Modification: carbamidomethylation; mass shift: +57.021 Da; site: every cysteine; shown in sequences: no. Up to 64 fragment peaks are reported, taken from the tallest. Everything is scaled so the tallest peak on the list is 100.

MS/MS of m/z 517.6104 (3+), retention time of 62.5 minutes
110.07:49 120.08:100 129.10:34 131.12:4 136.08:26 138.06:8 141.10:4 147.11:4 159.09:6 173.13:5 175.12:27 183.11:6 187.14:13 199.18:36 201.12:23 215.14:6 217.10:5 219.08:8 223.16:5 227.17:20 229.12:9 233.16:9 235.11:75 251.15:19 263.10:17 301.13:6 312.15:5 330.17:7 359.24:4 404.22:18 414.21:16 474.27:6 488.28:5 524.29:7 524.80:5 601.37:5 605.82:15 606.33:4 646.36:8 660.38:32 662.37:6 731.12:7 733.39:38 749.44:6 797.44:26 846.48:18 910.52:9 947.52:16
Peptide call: DFIDLTLSK[GG]TQR (confidence 0.99)
Mods: a diglycine remnant of ubiquitin on K9
Formula: C67H111N19O23
Monoisotopic mass: 1549.8100 Da
Mass error: -0.4 ppm
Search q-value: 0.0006
Measured neutral mass: 1549.809 Da
Fragment annotation: 120.08 = imm F, 173.13 = internal-LS-CO, 175.12 = y(1), 183.11 = internal-LS-H2O, 187.14 = internal-LT-CO, 201.12 = internal-LS, 215.14 = internal-LT, 229.12 = internal-ID, 235.11 = a(2), 263.10 = b(2), 404.22 = y(3), 474.27 = y(7)^2+, 646.36 = y(4), 733.39 = y(5), 846.48 = y(6), 947.52 = y(7)

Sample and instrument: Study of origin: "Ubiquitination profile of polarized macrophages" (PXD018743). Organism of origin: Mus musculus. Recorded for this sample: material: macrophages; treatment: interleukin-4; extract: K-ε-GG ubiquitin remnant peptide enrichment. The proteins underwent trypsin digestion. Acquisition: HCD on Q Exactive.